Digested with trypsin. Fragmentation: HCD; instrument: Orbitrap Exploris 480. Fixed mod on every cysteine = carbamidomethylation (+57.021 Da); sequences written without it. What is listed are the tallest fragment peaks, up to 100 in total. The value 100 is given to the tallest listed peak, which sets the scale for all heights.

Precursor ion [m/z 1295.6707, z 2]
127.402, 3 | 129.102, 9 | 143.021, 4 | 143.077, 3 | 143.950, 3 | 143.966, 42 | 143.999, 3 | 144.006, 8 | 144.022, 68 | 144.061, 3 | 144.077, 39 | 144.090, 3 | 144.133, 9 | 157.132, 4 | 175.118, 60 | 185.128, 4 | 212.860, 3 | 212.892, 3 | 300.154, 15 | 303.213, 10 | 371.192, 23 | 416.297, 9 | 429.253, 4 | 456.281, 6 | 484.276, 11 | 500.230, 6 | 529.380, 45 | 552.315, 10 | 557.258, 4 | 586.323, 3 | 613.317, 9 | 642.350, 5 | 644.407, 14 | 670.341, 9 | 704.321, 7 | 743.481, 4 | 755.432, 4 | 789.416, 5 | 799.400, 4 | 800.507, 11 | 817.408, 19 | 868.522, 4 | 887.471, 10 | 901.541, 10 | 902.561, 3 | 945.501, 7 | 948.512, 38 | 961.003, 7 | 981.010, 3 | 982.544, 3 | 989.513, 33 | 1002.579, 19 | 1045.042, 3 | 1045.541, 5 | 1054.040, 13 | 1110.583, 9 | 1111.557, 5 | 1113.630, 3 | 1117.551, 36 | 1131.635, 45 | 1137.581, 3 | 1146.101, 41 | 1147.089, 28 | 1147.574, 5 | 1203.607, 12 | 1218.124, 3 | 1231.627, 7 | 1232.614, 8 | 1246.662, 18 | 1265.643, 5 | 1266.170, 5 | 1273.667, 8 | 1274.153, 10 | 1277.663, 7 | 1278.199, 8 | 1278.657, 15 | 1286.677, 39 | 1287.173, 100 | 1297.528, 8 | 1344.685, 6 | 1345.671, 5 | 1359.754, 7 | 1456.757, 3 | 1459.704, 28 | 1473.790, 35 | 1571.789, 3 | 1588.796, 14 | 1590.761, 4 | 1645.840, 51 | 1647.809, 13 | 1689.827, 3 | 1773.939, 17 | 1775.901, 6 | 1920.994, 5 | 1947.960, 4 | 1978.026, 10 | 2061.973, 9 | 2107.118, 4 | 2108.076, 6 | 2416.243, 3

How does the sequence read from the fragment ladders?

The precursor sits at m/z 1295.6707 with charge 2+, so the neutral mass is 2589.327 Da.

We read the y series from the C-terminus, starting from water plus a proton (19.018):
y1 175.118: +156.100 = R
y2 303.213: +128.095 = K
y3 416.297: +113.084 = L/I
y4 529.380: +113.083 = L/I
y5 644.407: +115.027 = D
y6 743.481: +99.074 = V
y7 800.507: +57.026 = G
y8 901.541: +101.034 = T
y10 1131.635: +230.094 = perhaps E + T, or M + V (order unknown)
y11 1246.662: +115.027 = D
y12 1359.754: +113.092 = L/I
y13 1473.790: +114.036 = N
y15 1645.840: +172.050 = perhaps D + G (order unknown)
y16 1773.939: +128.099 = K
y17 1920.994: +147.055 = F
y18 1978.026: +57.032 = G
Delta (MH+ - last y): 612.31 = a gap, not read here

b series, reading in from the N-terminus, initial value a proton (1.007):
b2 185.128: +184.121 = perhaps A + L/I (order unknown)
b3 300.154: +115.026 = D
b4 371.192: +71.038 = A
b5 484.276: +113.084 = L/I
b6 613.317: +129.041 = E
b7 670.341: +57.024 = G
b8 817.408: +147.067 = F
b9 945.501: +128.093 = K
b11 1117.551: +172.050 = perhaps D + G (order unknown)
b13 1344.685: +227.134 = perhaps A + R, or L/I + N, or Q + V (order unknown)
b14 1459.704: +115.019 = D
b? 2061.973: +602.269 = a gap, not read here
b? 2416.243: +354.270 = a gap, not read here
MH+ minus water minus the last b ion: 156.08 = R

So far the sequence reads [184.121 Da]DALEGFK[172.050 Da]NLD[230.094 Da]TGVDLLKR, with masses in place of the unread parts. L is written for L/I.

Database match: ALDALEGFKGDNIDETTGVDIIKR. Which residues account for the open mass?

Gap 184.121 -> AL (184.121)
Gap 172.050 -> GD (172.048)
Gap 230.094 -> ET (230.090)
Calculated mass 2589.329 Da; observed 2589.327 Da.

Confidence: 99%
Peaks accounted for:
157.132 a2
175.118 y1
185.128 b2
300.154 b3
303.213 y2
371.192 b4
416.297 y3
456.281 a5
484.276 b5
529.380 y4
613.317 b6
644.407 y5
670.341 b7
743.481 y6
789.416 a8
799.400 b8-H2O
800.507 y7
817.408 b8
887.471 y16²⁺
901.541 y8
945.501 b9
961.003 y17²⁺
981.010 y18-NH3²⁺
989.513 y18²⁺
1045.042 y19-H2O²⁺
1045.541 y19-H2O²⁺ iso1
1054.040 y19²⁺
1110.583 y20²⁺
1113.630 y10-H2O
1117.551 b11
1131.635 y10
1137.581 y21-NH3²⁺
1146.101 y21²⁺
1203.607 y22²⁺
1246.662 y11
1286.677 precursor-H2O²⁺
1287.173 precursor-H2O²⁺ iso1
1344.685 b13
1359.754 y12
1456.757 y13-NH3
1459.704 b14
1473.790 y13
1571.789 y14-NH3
1645.840 y15
1773.939 y16
1920.994 y17
1978.026 y18
2061.973 b20
2416.243 b23